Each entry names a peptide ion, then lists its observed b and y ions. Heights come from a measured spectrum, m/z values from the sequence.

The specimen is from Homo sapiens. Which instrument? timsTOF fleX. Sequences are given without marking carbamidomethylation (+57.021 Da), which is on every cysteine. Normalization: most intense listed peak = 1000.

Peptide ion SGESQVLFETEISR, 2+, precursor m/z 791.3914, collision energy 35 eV
	262.151   476 (y2)
	274.103   313 (b3)
	361.135   298 (b4)
	375.235   194 (y3)
	489.194   337 (b5)
	504.278   345 (y4)
	588.262   278 (b6)
	605.325   651 (y5)
	701.346   187 (b7)
	734.368   357 (y6)
	848.415   123 (b8)
	881.436   1000 (y7)
	977.457   282 (b9)
	994.520   670 (y8)
	1093.589   413 (y9)
	1207.548   131 (b11)
	1221.647   250 (y10)
	1308.679   83 (y11)
	1320.632   131 (b12)
	1407.664   190 (b13)

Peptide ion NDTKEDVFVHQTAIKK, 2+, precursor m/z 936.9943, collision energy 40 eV
	459.329   136 (y4)
	560.377   750 (y5)
	588.262   1000 (b5)
	688.435   295 (y6)
	703.289   898 (b6)
	825.494   727 (y7)
	924.562   477 (y8)
	1071.631   114 (y9)
	1170.699   545 (y10)
	1185.553   898 (b10)
	1414.660   159 (b12)

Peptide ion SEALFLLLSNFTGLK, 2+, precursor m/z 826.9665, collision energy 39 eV
	217.082   772 (b2)
	288.119   594 (b3)
	317.218   693 (y3)
	401.203   564 (b4)
	418.266   970 (y4)
	548.271   525 (b5)
	565.334   634 (y5)
	661.356   772 (b6)
	679.377   891 (y6)
	766.409   901 (y7)
	774.440   673 (b7)
	879.493   1000 (y8)
	887.524   208 (b8)
	992.578   495 (y9)
	1105.662   505 (y10)
	1252.730   248 (y11)
	1365.814   456 (y12)

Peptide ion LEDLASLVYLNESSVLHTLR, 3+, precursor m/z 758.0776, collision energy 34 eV
	358.161   1000 (b3)
	471.245   294 (b4)
	526.310   252 (y4)
	542.282   584 (b5)
	578.309   388 (y10++)
	629.314   215 (b6)
	634.852   598 (y11++)
	639.394   243 (y5)
	716.383   47 (y12++)
	738.462   463 (y6)
	742.398   234 (b7)
	765.917   164 (y13++)
	822.459   393 (y14++)
	841.467   313 (b8)
	865.975   953 (y15++)
	901.494   481 (y16++)
	912.526   365 (y8)
	958.036   323 (y17++)
	1004.530   439 (b9)
	1015.549   290 (y18++)
	1041.569   206 (y9)
	1080.071   238 (y19++)
	1117.614   47 (b10)
	1155.612   257 (y10)
	1268.696   126 (y11)
	1530.828   346 (y13)

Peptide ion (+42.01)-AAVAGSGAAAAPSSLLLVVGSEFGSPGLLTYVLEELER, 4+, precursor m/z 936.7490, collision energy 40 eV
	284.160   586 (b3)
	304.162   384 (y2)
	355.198   684 (b4)
	412.219   496 (b5)
	417.246   519 (y3)
	499.251   406 (b6)
	546.288   428 (y4)
	556.273   1000 (b7)
	627.310   677 (b8)
	675.331   444 (y5)
	698.347   767 (b9)
	766.422   910 (y13++)
	769.384   211 (b10)
	788.415   75 (y6)
	809.938   699 (y14++)
	840.421   797 (b11)
	887.483   414 (y7)
	911.983   534 (y16++)
	937.474   263 (b12)
	976.504   414 (y17++)
	1020.020   376 (y18++)
	1048.531   714 (y19++)
	1050.547   248 (y8)
	1098.065   519 (y20++)
	1147.599   391 (y21++)
	1151.594   338 (y9)
	1204.141   624 (y22++)
	1264.678   278 (y10)
	1337.706   489 (b16)
	1531.837   481 (y13)

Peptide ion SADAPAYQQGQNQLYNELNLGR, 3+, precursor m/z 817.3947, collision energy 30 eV
	232.140   284 (y2)
	274.103   675 (b3)
	345.140   172 (b4)
	345.224   209 (y3)
	408.222   659 (y7++)
	442.193   434 (b5)
	459.267   228 (y4)
	489.754   428 (y8++)
	513.230   600 (b6)
	546.296   425 (y9++)
	572.352   372 (y5)
	610.325   391 (y10++)
	667.347   334 (y11++)
	676.294   441 (b7)
	701.394   503 (y6)
	731.376   238 (y12++)
	759.887   413 (y13++)
	804.352   812 (b8)
	815.437   1000 (y7)
	823.916   553 (y14++)
	887.945   784 (y15++)
	932.411   347 (b9)
	969.477   547 (y16++)
	978.500   953 (y8)
	989.432   141 (b10)
	1004.995   219 (y17++)
	1053.522   781 (y18++)
	1089.040   219 (y19++)
	1091.584   194 (y9)
	1117.491   222 (b11)
	1146.554   241 (y20++)
	1219.643   97 (y10)
	1231.534   434 (b12)
	1333.686   200 (y11)
	1359.592   172 (b13)
	1472.676   81 (b14)
	1635.740   66 (b15)

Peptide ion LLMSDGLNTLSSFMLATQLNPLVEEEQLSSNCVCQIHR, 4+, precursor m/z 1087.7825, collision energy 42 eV
	358.216   386 (b3)
	445.248   129 (b4)
	553.320   1000 (y4)
	560.275   988 (b5)
	617.296   222 (b6)
	730.380   479 (b7)
	812.420   719 (y6)
	815.875   368 (y13++)
	844.423   485 (b8)
	944.917   322 (y15++)
	945.471   380 (b9)
	994.452   269 (y16++)
	1058.555   304 (b10)
	1099.520   468 (y18++)
	1145.587   392 (b11)
	1156.542   655 (y19++)
	1213.084   655 (y20++)
	1232.619   251 (b12)
	1277.113   281 (y21++)
	1327.637   287 (y22++)
	1363.155   351 (y23++)
	1379.688   234 (b13)
	1419.697   76 (y24++)
	1485.218   404 (y25++)
	1501.700   216 (y12)
	1510.728   287 (b14)
	1623.812   70 (b15)
	1645.784   678 (y28++)

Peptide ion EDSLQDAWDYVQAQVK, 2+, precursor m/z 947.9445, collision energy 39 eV
	445.193   877 (b4)
	445.277   802 (y4)
	573.251   688 (b5)
	573.336   1000 (y5)
	672.404   292 (y6)
	688.278   698 (b6)
	759.316   547 (b7)
	835.467   104 (y7)
	945.395   802 (b8)
	950.494   453 (y8)
	1060.422   255 (b9)
	1136.573   887 (y9)
	1207.611   396 (y10)
	1322.638   509 (y11)

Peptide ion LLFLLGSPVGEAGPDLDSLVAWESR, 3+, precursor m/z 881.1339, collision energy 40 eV
	262.151   359 (y2)
	374.244   254 (b3)
	391.194   316 (y3)
	487.328   742 (b4)
	577.273   367 (y4)
	600.412   961 (b5)
	648.310   1000 (y5)
	657.433   273 (b6)
	694.346   570 (y12++)
	722.857   715 (y13++)
	744.465   496 (b7)
	747.378   277 (y6)
	841.518   145 (b8)
	851.408   262 (y16++)
	860.462   375 (y7)
	940.587   133 (b9)
	947.495   449 (y8)
	949.468   141 (y18++)
	992.984   227 (y19++)
	997.608   47 (b10)
	1021.495   102 (y20++)
	1062.521   246 (y9)
	1078.037   207 (y21++)
	1126.651   316 (b11)
	1134.579   203 (y22++)
	1175.605   137 (y10)
	1197.688   195 (b12)
	1254.709   94 (b13)
	1290.632   230 (y11)
	1387.685   90 (y12)
	1444.707   129 (y13)
	1515.744   94 (y14)

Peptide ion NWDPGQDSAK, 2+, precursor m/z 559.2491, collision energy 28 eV
	301.130   390 (b2)
	305.182   251 (y3)
	416.156   260 (b3)
	420.209   332 (y4)
	513.209   269 (b4)
	548.267   166 (y5)
	570.231   278 (b5)
	605.289   99 (y6)
	698.289   242 (b6)
	702.342   542 (y7)
	813.316   229 (b7)
	817.369   1000 (y8)
	1003.448   202 (y9)